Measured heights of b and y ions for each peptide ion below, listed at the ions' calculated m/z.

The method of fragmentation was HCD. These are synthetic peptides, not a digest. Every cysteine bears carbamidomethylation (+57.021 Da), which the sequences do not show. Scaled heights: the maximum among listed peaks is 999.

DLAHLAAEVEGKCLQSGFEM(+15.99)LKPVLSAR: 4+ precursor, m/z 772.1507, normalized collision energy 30
175.12 84 (y(1)+)
229.12 137 (b(2)+)
246.16 13 (y(2)+)
300.16 44 (b(3)+)
321.70 44 (y(6)++)
333.19 38 (y(3)+)
385.75 49 (y(7)++)
411.21 11 (b(8)++)
437.21 284 (b(4)+)
446.27 47 (y(4)+)
515.81 54 (y(9)++)
545.34 24 (y(5)+)
550.30 214 (b(5)+)
580.33 29 (y(10)++)
621.34 159 (b(6)+)
642.39 999 (y(6)+)
653.86 16 (y(11)++)
660.68 24 (y(17)+++)
679.69 77 (y(18)+++)
682.37 73 (y(12)++)
692.37 105 (b(7)+)
722.71 21 (y(19)+++)
725.89 141 (y(13)++)
754.38 46 (b(14)++)
755.73 44 (y(20)+++)
770.49 130 (y(7)+)
789.92 102 (y(14)++)
798.74 29 (y(21)+++)
818.41 21 (b(15)++)
821.42 186 (b(8)+)
822.42 160 (y(22)+++)
846.10 161 (y(23)+++)
846.46 288 (y(15)++)
883.57 64 (y(8)+)
883.80 129 (y(24)+++)
890.44 21 (b(17)++)
920.48 114 (b(9)+)
926.48 143 (y(16)++)
929.48 49 (y(25)+++)
953.16 26 (y(26)+++)
963.97 25 (b(18)++)
990.52 34 (y(17)++)
1019.03 44 (y(18)++)
1028.49 52 (b(19)++)
1049.53 107 (b(10)+)
1083.56 25 (y(19)++)
1102.01 16 (b(20)++)
1106.55 51 (b(11)+)
1133.09 17 (y(20)++)
1158.55 15 (b(21)++)
1234.64 22 (b(12)+)
1268.65 17 (y(23)++)
1363.74 14 (y(12)+)
1450.77 10 (y(13)+)
1635.82 15 (b(15)+)

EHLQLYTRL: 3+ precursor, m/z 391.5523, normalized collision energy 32
132.10 174 (y(1)+)
267.11 667 (b(2)+)
288.20 116 (y(2)+)
380.19 537 (b(3)+)
389.25 999 (y(3)+)
508.25 281 (b(4)+)
552.31 923 (y(4)+)
621.34 74 (b(5)+)
665.40 125 (y(5)+)

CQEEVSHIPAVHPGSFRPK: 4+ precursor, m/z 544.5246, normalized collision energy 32
147.11 97 (y(1)+)
244.17 25 (y(2)+)
289.10 115 (b(2)+)
394.72 645 (y(7)++)
398.22 17 (y(11)+++)
435.67 276 (b(7)++)
463.25 121 (y(8)++)
492.22 73 (b(8)++)
510.62 51 (y(14)+++)
547.18 55 (b(4)+)
548.31 50 (y(10)++)
576.26 56 (b(10)++)
586.65 29 (y(16)+++)
596.83 999 (y(11)++)
629.67 145 (y(17)+++)
634.37 78 (y(5)+)
653.37 115 (y(12)++)
672.35 28 (y(18)+++)
691.39 181 (y(6)+)
733.28 24 (b(6)+)
765.42 28 (y(14)++)
788.44 782 (y(7)+)
870.34 81 (b(7)+)
925.50 80 (y(8)+)
983.43 52 (b(8)+)
1192.66 22 (y(11)+)
1250.58 62 (b(11)+)

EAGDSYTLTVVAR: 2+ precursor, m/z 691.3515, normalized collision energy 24
175.12 56 (y(1)+)
201.09 130 (b(2)+)
246.16 200 (y(2)+)
258.11 25 (b(3)+)
345.22 293 (y(3)+)
373.14 87 (b(4)+)
380.24 4 (y(7)++)
444.29 217 (y(4)+)
460.17 72 (b(5)+)
461.77 10 (y(8)++)
505.29 13 (y(9)++)
545.34 554 (y(5)+)
562.80 5 (y(10)++)
591.31 34 (y(11)++)
623.23 73 (b(6)+)
626.83 45 (y(12)++)
658.42 492 (y(6)+)
724.28 40 (b(7)+)
759.47 999 (y(7)+)
837.36 33 (b(8)+)
922.54 474 (y(8)+)
938.41 16 (b(9)+)
1009.57 390 (y(9)+)
1037.48 13 (b(10)+)
1124.59 89 (y(10)+)
1136.55 11 (b(11)+)
1181.62 308 (y(11)+)
1207.58 4 (b(12)+)
1252.65 7 (y(12)+)

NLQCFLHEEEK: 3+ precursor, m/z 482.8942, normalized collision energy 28
147.11 198 (y(1)+)
228.13 349 (b(2)+)
276.16 263 (y(2)+)
336.15 102 (y(5)++)
356.19 74 (b(3)+)
392.70 116 (y(6)++)
405.20 79 (y(3)+)
457.22 16 (b(7)++)
466.23 155 (y(7)++)
516.22 60 (b(4)+)
534.24 219 (y(4)+)
546.24 999 (y(8)++)
610.27 800 (y(9)++)
663.29 108 (b(5)+)
666.82 275 (y(10)++)
671.30 379 (y(5)+)
776.38 8 (b(6)+)
784.38 169 (y(6)+)
913.43 14 (b(7)+)
931.45 193 (y(7)+)
1091.48 84 (y(8)+)

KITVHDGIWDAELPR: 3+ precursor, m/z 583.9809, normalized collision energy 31
175.12 64 (y(1)+)
242.19 40 (b(2)+)
272.17 234 (y(2)+)
290.18 45 (b(5)++)
293.17 8 (y(5)++)
343.23 16 (b(3)+)
347.70 103 (b(6)++)
376.21 284 (b(7)++)
385.26 301 (y(3)+)
432.75 140 (b(8)++)
442.30 55 (b(4)+)
443.72 78 (y(7)++)
514.30 344 (y(4)+)
525.79 93 (b(9)++)
579.36 75 (b(5)+)
583.30 186 (b(10)++)
585.34 808 (y(5)+)
618.82 66 (b(11)++)
654.82 271 (y(11)++)
683.34 45 (b(12)++)
694.39 40 (b(6)+)
700.36 999 (y(6)+)
704.35 34 (y(12)++)
751.41 162 (b(7)+)
754.88 176 (y(13)++)
811.42 170 (y(14)++)
864.49 368 (b(8)+)
886.44 799 (y(7)+)
999.53 45 (y(8)+)
1050.57 17 (b(9)+)
1056.55 145 (y(9)+)
1165.60 13 (b(10)+)
1171.57 106 (y(10)+)
1308.63 24 (y(11)+)

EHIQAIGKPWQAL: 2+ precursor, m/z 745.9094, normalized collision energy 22
203.14 40 (y(2)+)
267.11 658 (b(2)+)
331.20 99 (y(3)+)
380.19 527 (b(3)+)
508.25 269 (b(4)+)
579.29 432 (b(5)+)
612.86 41 (y(11)++)
614.33 532 (y(5)+)
644.84 573 (b(11)++)
680.36 999 (b(12)++)
681.39 150 (y(12)++)
692.37 780 (b(6)+)
742.42 145 (y(6)+)
749.39 110 (b(7)+)
799.45 873 (y(7)+)
877.49 252 (b(8)+)
912.53 465 (y(8)+)
974.54 41 (b(9)+)
983.57 458 (y(9)+)
1111.63 533 (y(10)+)
1160.62 94 (b(10)+)
1224.71 515 (y(11)+)
1288.68 39 (b(11)+)

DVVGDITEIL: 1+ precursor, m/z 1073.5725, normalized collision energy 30
132.10 27 (y(1)+)
215.10 674 (b(2)+)
245.19 118 (y(2)+)
314.17 587 (b(3)+)
371.19 274 (b(4)+)
374.23 16 (y(3)+)
475.28 21 (y(4)+)
486.22 999 (b(5)+)
599.30 363 (b(6)+)
700.35 260 (b(7)+)
829.39 225 (b(8)+)
942.48 51 (b(9)+)

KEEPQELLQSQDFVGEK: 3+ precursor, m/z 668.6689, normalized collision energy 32
147.11 121 (y(1)+)
258.14 70 (b(2)+)
276.16 48 (y(2)+)
306.65 93 (b(5)++)
333.18 525 (y(3)+)
371.17 208 (b(6)++)
387.19 230 (b(3)+)
427.72 68 (b(7)++)
432.25 244 (y(4)+)
455.22 7 (y(8)++)
484.26 42 (b(8)++)
519.25 16 (y(9)++)
575.79 14 (y(10)++)
579.31 260 (y(5)+)
591.80 19 (b(10)++)
612.30 256 (b(5)+)
694.34 372 (y(6)+)
713.35 41 (b(12)++)
741.34 999 (b(6)+)
809.41 38 (y(14)++)
822.40 198 (y(7)+)
836.41 96 (b(14)++)
854.43 808 (b(7)+)
909.43 770 (y(8)+)
967.51 265 (b(8)+)
1037.49 306 (y(9)+)
1095.57 54 (b(9)+)
1150.57 125 (y(10)+)
1182.60 14 (b(10)+)
1263.66 15 (y(11)+)
1392.70 8 (y(12)+)
1425.69 6 (b(12)+)